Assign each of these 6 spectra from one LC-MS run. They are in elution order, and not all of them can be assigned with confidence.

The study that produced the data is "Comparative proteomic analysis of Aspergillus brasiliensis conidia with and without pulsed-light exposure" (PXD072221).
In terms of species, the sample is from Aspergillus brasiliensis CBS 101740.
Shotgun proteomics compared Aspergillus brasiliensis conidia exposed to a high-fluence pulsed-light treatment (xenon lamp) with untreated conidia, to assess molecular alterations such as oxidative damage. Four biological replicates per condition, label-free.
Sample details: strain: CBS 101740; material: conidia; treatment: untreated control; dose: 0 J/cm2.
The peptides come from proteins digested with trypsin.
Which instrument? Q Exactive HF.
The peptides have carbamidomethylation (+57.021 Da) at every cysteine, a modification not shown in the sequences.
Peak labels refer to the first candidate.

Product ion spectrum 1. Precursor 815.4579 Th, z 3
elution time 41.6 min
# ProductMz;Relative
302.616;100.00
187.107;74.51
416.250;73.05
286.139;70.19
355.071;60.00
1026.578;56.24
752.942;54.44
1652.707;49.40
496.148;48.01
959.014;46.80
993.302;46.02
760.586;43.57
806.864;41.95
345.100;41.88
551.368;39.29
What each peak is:
  416.250 y4
  1026.578 y10
  959.014 y19 2+
  286.139 b3 +GDI
Hits:
  GDIIKPTLHDAAGKPLDVSVPATK as its M+1 isotope, tentative, 60%
  something else, tentative, 40%

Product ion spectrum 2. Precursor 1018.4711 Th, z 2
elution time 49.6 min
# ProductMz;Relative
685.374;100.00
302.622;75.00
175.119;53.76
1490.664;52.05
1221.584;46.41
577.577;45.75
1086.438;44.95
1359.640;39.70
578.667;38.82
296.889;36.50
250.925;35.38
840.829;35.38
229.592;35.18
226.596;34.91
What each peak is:
  175.119 y1 +R
  685.374 y5
  1359.640 y12
  1490.664 y13 +M
Hits:
  IANM(+15.99)VMDSTAGQDPQWVR as its M+1 isotope, tentative, 50%
  something else, tentative, 50%

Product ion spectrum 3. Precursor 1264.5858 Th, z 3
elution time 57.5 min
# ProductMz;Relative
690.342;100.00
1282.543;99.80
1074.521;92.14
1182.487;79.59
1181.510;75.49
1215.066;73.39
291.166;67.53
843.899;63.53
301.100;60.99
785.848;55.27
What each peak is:
  291.166 y3 +GSK
  690.342 y7
  1181.510 y12
  1074.521 b9
  843.899 b16 2+
Hits:
  VPQTTRFEDGPNSTGVYMQASQLTGM(+15.99)DATGINDGSK as its M+2 isotope, tentative, 55%
  something else, tentative, 45%

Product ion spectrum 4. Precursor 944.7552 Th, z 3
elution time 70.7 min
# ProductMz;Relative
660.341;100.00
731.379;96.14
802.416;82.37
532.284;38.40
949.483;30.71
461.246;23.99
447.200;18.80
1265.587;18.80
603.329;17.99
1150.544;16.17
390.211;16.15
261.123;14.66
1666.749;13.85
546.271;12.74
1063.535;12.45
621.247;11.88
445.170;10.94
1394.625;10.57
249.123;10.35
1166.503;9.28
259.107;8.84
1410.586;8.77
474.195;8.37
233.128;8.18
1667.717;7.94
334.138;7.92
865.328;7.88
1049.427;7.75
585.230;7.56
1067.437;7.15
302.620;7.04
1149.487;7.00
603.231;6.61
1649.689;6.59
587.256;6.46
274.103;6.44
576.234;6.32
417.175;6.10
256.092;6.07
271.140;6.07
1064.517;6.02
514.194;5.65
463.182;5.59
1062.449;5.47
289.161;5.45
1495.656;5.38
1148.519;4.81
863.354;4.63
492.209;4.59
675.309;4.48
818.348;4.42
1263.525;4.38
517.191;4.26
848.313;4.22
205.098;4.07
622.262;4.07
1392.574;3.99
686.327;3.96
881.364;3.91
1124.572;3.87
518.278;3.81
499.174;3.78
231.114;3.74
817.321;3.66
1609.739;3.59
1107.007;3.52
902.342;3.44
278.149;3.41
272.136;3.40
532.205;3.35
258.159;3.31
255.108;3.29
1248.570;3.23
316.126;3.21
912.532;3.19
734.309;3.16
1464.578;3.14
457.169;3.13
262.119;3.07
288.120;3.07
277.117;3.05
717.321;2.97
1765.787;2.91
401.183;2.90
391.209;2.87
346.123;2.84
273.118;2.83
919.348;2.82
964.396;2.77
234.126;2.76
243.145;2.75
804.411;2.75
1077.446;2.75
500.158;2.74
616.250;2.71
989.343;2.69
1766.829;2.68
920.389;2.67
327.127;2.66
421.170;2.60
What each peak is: no assignments
Hits: unassigned

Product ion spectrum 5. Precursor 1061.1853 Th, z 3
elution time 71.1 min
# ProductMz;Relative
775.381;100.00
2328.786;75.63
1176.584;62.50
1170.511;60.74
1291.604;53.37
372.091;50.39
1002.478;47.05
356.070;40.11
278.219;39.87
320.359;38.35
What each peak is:
  775.381 y7
  1176.584 y11
  1291.604 y12 +D
  1002.478 b20 2+
Hits:
  LAESGLGWKPSGGGETFTLDSSNIGAAQWSR as its M+2 isotope, tentative, 60%
  something else, tentative, 40%

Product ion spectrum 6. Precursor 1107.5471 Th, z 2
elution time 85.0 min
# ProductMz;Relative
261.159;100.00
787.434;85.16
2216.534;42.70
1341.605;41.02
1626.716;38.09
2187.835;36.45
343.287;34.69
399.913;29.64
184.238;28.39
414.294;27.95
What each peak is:
  787.434 y7
  1341.605 y11
  1626.716 y14 +ADV
  261.159 b2 +IF
Hits:
  IFVLNADVCCSFPLGEMLK as its M+1 isotope, tentative, 60%
  something else, tentative, 40%